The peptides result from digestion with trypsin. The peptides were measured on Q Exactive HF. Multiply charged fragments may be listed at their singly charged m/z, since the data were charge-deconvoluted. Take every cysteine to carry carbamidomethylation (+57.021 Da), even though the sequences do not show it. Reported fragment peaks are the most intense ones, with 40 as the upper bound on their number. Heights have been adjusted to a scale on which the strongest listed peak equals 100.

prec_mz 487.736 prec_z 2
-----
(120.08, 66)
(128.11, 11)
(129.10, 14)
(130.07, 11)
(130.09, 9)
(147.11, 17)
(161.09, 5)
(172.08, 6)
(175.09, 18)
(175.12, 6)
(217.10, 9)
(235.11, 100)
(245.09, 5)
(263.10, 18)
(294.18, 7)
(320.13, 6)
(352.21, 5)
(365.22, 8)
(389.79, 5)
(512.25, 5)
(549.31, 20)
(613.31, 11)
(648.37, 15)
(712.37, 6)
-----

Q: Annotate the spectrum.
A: y1 = 147.11; y2 = 294.18; y3 = 365.22; y4 = 512.25; y5 = 613.31; y6 = 712.37; b2 = 263.10; y1-H2O = 129.10; y1-NH3 = 130.09; y5-CH4SO = 549.31; y6-CH4SO = 648.37; b2-H2O = 245.09; a2 = 235.11; TM[Oxidation]A internal = 320.13; F immonium = 120.08

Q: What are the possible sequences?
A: DFVTM[Oxidation]AFK
Reliability: confident

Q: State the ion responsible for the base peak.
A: m/z 235.11 is labelled a2, which refers to the first 2 residues (DF), charge 1+, minus CO.

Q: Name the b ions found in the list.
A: b2.

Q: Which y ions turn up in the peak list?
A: y1, y2, y3, y4, y5 and y6.

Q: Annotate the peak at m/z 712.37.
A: The signal at m/z 712.37 is annotated y6: the last 6 residues (VTMAFK), charge 1+.